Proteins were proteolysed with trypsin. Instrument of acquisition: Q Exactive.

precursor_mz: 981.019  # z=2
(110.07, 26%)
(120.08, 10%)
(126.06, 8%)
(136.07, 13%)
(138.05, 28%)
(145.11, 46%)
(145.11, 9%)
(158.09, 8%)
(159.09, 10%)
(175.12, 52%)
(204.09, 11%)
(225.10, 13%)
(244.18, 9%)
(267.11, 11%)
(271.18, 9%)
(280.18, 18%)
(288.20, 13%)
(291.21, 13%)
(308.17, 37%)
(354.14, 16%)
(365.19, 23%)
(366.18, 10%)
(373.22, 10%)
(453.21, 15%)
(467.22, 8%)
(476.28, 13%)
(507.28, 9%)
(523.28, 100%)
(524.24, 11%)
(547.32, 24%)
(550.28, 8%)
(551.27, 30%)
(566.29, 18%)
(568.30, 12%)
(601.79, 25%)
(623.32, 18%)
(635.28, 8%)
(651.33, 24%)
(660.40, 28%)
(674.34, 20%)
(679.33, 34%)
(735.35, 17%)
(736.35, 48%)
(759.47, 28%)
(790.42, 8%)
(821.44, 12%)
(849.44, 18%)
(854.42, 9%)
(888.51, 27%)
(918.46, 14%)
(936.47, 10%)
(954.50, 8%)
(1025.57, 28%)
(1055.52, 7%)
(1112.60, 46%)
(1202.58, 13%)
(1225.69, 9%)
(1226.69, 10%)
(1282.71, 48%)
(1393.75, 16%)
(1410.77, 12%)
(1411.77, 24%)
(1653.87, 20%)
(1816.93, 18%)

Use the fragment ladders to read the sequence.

The precursor at m/z 981.019 with charge 2+ has a neutral mass of 1960.023 Da.

y series, C-terminal residue first, counted from water plus a proton (19.018):
y1 175.12: +156.10 = R
y2 288.20: +113.08 = L/I
y4 476.28: +188.08 = a gap that may be G + M, or S + T (this step gives no order)
y5 547.32: +71.04 = A
y6 660.40: +113.08 = L/I
y7 759.47: +99.07 = V
y8 888.51: +129.04 = E
y9 1025.57: +137.06 = H
y10 1112.60: +87.03 = S
y11 1225.69: +113.09 = L/I
y12 1282.71: +57.02 = G
y13 1410.77: +128.06 = Q
y15 1653.87: +243.10 = a gap that may be D + Q, or E + N, or G + W (this step gives no order)
Mass difference, last y ion to MH+: 307.16 = Y with the terminal +144.10

The b series is read from the N-terminus and starts from a proton (1.007):
b1 308.17: +307.16 = Y with the terminal +144.10
b2 365.19: +57.02 = G
b3 551.27: +186.08 = W
b4 679.33: +128.06 = Q
b5 736.35: +57.02 = G
b6 849.44: +113.09 = L/I
b7 936.47: +87.03 = S

Reading, N- to C-terminus: (itraq4)-YGWQGLSHEVLA(188.08 Da)LR (unresolved stretches are given as masses). Each L may be isoleucine.

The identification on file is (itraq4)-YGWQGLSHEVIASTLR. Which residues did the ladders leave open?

The gap of 188.08 is ST, calculated 188.080.
The whole peptide comes to 1960.029 Da, against 1960.023 measured.

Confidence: firm, 99%
Matched peaks:
H immonium 110.07
Y immonium 136.07
tag ion 145.11
y1-NH3 158.09
W immonium 159.09
y1 175.12
int(SH) 225.10
int(HE) 267.11
y2-NH3 271.18
a1 280.18
y2 288.20
b1 308.17
int(SHE) 354.14
b2 365.19
int(HEV) 366.18
int(SHEV) 453.21
int(LSHE) 467.22
y4 476.28
a3 523.28
y5 547.32
b3 551.27
b9^2 601.79
b10^2 651.33
y6 660.40
b4 679.33
b5 736.35
y7 759.47
y14-NH3^2 790.42
a6 821.44
b6 849.44
y8 888.51
b7-H2O 918.46
b7 936.47
y9 1025.57
b8-H2O 1055.52
y10 1112.60
y11 1225.69
y11 13C 1226.69
y12 1282.71
y13-NH3 1393.75
y13 1410.77
y15 1653.87